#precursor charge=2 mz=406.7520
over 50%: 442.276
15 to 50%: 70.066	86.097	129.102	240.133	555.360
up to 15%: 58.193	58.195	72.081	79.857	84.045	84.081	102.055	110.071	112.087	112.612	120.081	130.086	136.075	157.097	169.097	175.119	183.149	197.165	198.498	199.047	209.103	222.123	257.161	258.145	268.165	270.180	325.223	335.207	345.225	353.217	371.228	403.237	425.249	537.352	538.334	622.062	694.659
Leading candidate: EKLPAVR
Probability correct: 0.98
Modifications: none
Chemical formula: C36H65N11O10
Share of listed intensity explained: 73%
Cleavages seen: 4 of 6
Residues whose order the peaks leave open: E1-K2, A5-V6
Assignments:
mz,ion
70.066,Imm-P
72.081,Imm-V
84.045,Imm-E-H2O
84.081,Imm-K-NH3
86.097,Imm-L/I
102.055,a1
112.087,Imm-R-NH3
169.097,PA internal
175.119,y1
240.133,b2-H2O
257.161,y2-NH3
258.145,b2
268.165,PAV internal
345.225,y3
353.217,b3-H2O
371.228,b3
425.249,y4-NH3
442.276,y4
538.334,y5-NH3
555.360,y5

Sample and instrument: The biological source of the sample is Schistosoma mansoni. Sample conditions: material: esophageal fragment of adult worm; time: adult, 45 days after mouse infection. Enzyme used for proteolysis: trypsin. Measured on Q Exactive HF.